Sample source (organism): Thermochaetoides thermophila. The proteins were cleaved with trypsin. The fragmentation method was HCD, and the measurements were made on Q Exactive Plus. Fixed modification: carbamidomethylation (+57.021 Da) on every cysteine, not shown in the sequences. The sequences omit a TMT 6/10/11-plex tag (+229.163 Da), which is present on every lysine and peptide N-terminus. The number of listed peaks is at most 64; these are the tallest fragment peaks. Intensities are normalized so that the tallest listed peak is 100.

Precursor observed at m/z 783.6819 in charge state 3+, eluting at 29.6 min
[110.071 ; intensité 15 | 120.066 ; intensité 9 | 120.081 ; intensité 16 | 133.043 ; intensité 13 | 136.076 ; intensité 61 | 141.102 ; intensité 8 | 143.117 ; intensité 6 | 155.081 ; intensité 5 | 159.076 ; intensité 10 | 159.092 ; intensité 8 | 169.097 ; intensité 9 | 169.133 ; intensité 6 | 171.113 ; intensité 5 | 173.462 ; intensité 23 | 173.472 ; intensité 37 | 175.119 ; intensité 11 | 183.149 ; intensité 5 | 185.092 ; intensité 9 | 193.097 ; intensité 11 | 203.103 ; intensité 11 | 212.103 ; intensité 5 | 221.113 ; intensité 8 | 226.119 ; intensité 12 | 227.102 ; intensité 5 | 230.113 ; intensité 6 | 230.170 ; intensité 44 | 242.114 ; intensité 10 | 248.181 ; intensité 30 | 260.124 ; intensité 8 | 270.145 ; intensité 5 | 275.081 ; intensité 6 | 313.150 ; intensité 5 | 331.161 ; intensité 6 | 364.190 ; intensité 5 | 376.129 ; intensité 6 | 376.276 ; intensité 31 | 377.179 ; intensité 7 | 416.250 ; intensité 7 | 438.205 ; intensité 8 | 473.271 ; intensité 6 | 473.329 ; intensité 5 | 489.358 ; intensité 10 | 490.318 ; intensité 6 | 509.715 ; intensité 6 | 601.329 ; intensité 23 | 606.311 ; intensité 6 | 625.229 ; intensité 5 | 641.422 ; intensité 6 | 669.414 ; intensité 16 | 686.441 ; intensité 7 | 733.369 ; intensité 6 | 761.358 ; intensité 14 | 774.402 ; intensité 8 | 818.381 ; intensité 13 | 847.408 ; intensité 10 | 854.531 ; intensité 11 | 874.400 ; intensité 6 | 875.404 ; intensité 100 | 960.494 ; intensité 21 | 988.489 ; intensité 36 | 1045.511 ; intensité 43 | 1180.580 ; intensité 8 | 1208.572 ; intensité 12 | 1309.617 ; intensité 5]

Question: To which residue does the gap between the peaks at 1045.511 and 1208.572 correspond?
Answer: The observed gap, 163.061, agrees with the residue mass of tyrosine (Y), 163.063.

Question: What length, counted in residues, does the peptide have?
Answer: Residues: 20.

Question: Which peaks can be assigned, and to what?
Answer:
| m/z | ion |
|---|---|
| 120.066 | y1 +T |
| 221.113 | y2 +T |
| 416.250 | b1 +W |
| 473.271 | b2 +G |
| 601.329 | b3 +Q |
| 761.358 | b4 +C |
| 818.381 | b5 +G |
| 875.404 | b6 +G |
| 988.489 | b7 +I |
| 1045.511 | b8 +G |
| 1208.572 | b9 +Y |
| 1309.617 | b10 +T |
| 203.103 | y2-18 |
| 260.124 | y3-18 |
| 331.161 | y4-18 |
| 733.369 | a4 |
| 847.408 | a6 |
| 960.494 | a7 |
| 1180.580 | a9 |
| 143.117 | internal-GI-28 |
| 159.076 | internal-TG |
| 171.113 | internal-GI |
| 212.103 | internal-AGT-18 |
| 230.113 | internal-AGT |
| 275.081 | internal-NC |
| 376.129 | internal-CTN |
| 133.043 | immonium C(cam) |
| 136.076 | immonium Y |
| 159.092 | immonium W |
| 230.170 | intact tag |

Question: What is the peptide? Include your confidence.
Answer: WGQCGGIGYTGCTNCVAGTT
ID confidence: 99%
Not ruled out: none

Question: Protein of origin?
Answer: Glucanase (CTHT_0031000, G0S477, Chaetomium thermophilum), residues 499 to 518.